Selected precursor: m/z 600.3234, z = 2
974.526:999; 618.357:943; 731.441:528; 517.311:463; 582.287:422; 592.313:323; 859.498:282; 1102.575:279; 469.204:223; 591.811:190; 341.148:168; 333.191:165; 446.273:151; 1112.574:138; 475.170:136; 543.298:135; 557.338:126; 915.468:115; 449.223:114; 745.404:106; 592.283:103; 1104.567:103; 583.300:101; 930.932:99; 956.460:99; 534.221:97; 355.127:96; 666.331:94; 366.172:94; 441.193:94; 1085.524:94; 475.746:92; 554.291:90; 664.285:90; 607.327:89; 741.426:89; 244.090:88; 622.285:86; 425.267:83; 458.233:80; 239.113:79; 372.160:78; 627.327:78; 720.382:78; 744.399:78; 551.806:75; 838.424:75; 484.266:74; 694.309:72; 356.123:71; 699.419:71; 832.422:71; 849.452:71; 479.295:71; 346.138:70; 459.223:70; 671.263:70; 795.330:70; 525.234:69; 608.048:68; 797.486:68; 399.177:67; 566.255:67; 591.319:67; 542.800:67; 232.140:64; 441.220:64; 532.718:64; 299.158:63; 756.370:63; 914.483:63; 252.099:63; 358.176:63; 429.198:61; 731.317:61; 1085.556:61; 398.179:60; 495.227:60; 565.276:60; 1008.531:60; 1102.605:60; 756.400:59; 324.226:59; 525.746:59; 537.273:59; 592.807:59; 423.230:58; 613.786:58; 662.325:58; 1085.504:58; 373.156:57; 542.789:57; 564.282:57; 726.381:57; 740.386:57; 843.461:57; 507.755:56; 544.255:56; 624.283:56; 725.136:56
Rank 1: PQDQLTALTGR (confident, 99%)
Molecular formula: C50H86N16O18
Theoretical neutral mass: 1198.6306 Da
Mass error: +1.4 ppm
Bond coverage: 9 of 10
From protein: Malate dehydrogenase, mitochondrial (MDH2, P40926)
Protein's organism: Homo sapiens
Observed mass: 1198.632 Da
Specificity: one end was not made by the enzyme
Order not fixed by the main ion series: G10-R11
Peak identities:
974.526	y9
618.357	y6
731.441	y7
517.311	y5
582.287	b5
859.498	y8
1102.575	y10
469.204	b4
591.811	prec-NH3 2+
341.148	b3
333.191	y3
446.273	y4
554.291	a5
551.806	y10 2+
849.452	b8-H2O
591.319	prec-H2O 2+
232.140	y2
1085.556	y10-NH3
542.789	y10-H2O 2+
564.282	b5-H2O

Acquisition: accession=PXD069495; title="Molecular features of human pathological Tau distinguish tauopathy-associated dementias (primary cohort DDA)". The analysed material came from Homo sapiens. Sample details: material: cerebral cortex; clinical group: chronic traumatic encephalopathy; extract: sarkosyl-insoluble fraction. The digesting enzyme was trypsin. MS instrument: timsTOF Pro.